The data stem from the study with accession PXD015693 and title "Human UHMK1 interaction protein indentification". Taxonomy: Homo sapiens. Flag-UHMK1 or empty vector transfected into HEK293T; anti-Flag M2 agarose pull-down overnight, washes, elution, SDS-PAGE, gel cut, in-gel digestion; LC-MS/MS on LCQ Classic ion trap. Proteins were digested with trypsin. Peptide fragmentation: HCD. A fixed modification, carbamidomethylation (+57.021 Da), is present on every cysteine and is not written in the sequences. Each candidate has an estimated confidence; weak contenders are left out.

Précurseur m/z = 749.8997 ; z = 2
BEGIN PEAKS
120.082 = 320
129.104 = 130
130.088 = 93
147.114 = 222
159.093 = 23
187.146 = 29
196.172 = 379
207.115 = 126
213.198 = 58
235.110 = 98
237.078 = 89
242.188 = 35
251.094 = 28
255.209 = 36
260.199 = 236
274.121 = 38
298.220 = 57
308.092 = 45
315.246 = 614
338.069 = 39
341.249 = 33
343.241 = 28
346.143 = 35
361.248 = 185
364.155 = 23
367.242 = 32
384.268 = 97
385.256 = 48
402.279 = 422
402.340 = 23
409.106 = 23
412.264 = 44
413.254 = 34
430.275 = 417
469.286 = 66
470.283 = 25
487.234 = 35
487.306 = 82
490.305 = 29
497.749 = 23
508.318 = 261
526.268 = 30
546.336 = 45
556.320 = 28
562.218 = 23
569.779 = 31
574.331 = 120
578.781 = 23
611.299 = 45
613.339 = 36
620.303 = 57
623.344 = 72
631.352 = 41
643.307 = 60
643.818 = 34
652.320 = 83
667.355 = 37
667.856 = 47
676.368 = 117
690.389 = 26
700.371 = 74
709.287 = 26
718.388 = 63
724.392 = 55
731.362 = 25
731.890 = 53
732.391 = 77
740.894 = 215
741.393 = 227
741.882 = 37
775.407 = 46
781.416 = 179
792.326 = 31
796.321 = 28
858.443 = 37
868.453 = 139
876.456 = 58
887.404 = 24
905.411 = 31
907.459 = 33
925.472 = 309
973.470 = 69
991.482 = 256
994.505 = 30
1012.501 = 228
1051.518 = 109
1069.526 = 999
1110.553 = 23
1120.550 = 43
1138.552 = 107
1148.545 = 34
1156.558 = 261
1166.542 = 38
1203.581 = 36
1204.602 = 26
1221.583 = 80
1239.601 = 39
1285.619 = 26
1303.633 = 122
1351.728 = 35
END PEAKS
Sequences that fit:
1) KCEGGKAM[Oxidation]LFTLK	90%
Modifications: oxidation on M8
Formula: C65H111N17O19S2
Monoisotopic mass: 1497.7684 Da
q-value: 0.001
Taxon: Homo sapiens
Observed mass: 1497.785 Da
Assigned peaks: imm F at 120.082 | y1-H2O at 129.104 | y1-NH3 at 130.088 | y1 at 147.114 | y2-H2O at 242.188 | y2 at 260.199 | y3-H2O at 343.241 | y3 at 361.248 | b9-H2O 2+ at 487.234 | y4-H2O at 490.305 | y4 at 508.318 | b10 2+ at 569.779 | b11-H2O 2+ at 611.299 | b11 2+ at 620.303 | b7 at 731.362 | precursor-H2O 2+ at 740.894 | precursor-NH3 2+ at 741.393 | b9-H2O at 973.470 | b9 at 991.482 | a10 at 1110.553 | b10-H2O at 1120.550 | b10 at 1138.552 | b11-H2O at 1221.583 | b11 at 1239.601